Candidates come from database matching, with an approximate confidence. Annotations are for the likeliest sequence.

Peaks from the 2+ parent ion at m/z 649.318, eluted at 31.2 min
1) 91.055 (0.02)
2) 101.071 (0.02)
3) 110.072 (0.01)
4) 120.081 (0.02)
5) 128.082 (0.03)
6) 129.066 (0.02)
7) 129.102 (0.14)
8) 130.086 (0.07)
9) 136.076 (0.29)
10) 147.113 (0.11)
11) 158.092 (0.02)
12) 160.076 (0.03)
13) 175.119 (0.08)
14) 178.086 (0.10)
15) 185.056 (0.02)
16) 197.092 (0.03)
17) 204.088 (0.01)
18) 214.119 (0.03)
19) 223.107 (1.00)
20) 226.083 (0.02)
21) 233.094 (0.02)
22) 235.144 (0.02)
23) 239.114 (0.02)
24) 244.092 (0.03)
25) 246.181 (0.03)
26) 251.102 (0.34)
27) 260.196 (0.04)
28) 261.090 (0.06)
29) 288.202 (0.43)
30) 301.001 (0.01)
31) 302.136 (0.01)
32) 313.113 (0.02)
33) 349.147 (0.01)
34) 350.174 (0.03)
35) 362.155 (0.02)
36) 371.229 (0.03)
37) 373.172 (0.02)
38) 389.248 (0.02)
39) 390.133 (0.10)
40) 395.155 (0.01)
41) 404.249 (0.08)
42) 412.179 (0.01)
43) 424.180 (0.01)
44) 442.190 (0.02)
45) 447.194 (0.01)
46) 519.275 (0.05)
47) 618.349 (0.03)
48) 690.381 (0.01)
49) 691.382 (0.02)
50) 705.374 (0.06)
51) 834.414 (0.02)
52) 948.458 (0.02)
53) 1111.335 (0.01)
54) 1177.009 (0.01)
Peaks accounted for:
223.11 → a2
251.10 → b2
136.08 → immonium Y
129.10 → y1-H2O
147.11 → y1
404.25 → y4
130.09 → y1-NH3
705.37 → y7
519.28 → y5
214.12 → internal VN
618.35 → y6
246.18 → y2
350.17 → b3
244.09 → internal NE
948.46 → y9
373.17 → internal VDSA
834.41 → y8
233.09 → b2-H2O
226.08 → internal NE-H2O
302.14 → internal SVD
Possible identities: {"SYVNESVDSAVK": "high"}
Molecular formula: C55H88N14O22 | Intensity explained: 65% | Cleavages seen: 9 of 11 | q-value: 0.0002 | Source protein: serine-type D-Ala-D-Ala carboxypeptidase (BG04_1200, A0A0B6AGQ0) | Observed mass: 1296.621 Da

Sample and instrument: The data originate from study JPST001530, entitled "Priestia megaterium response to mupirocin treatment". In terms of species, the sample is from Priestia megaterium NBRC 15308 = ATCC 14581. Conditions of this sample: strain: NBRC 15308 (ATCC 14581). Proteolysis: trypsin. The measurements were made on Q Exactive.